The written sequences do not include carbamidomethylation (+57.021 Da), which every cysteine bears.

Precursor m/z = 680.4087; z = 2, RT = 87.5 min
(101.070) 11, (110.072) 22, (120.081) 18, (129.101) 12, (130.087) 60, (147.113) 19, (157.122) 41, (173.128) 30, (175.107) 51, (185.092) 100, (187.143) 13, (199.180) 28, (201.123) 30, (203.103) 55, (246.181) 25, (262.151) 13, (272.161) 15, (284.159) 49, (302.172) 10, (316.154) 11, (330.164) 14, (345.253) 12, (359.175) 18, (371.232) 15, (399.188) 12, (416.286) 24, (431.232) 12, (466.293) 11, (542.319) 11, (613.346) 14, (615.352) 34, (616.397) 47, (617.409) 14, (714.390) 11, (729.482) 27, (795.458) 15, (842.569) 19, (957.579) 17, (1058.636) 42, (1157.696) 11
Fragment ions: b2-H2O (185.092) | y1-NH3 (130.087) | b2 (203.103) | a2 (175.107) | b3-H2O (284.159) | y6 (616.397) | y10 (1058.636) | internal TV-CO (173.128) | internal TV (201.123) | y7 (729.482) | y2 (246.181) | y4 (416.286) | y8 (842.569) | y1 (147.113) | y9 (957.579) | internal SLA (272.161) | internal TDL (330.164) | y1-H2O (129.101) | y3 (345.253) | y11 (1157.696) | b3 (302.172)
Suggested sequence: TTVTDLLSLAVVK
Reliability: near certain, 99%
Modified residues: none
Calculated mass: 1358.8021 Da
Precursor mass error: +0.6 ppm
Matched intensity: 67%
Backbone bonds with an ion: 10 of 12

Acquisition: Species: Streptococcus pneumoniae TIGR4. Enzymatic digestion was performed using trypsin. These spectra were measured on Q Exactive HF.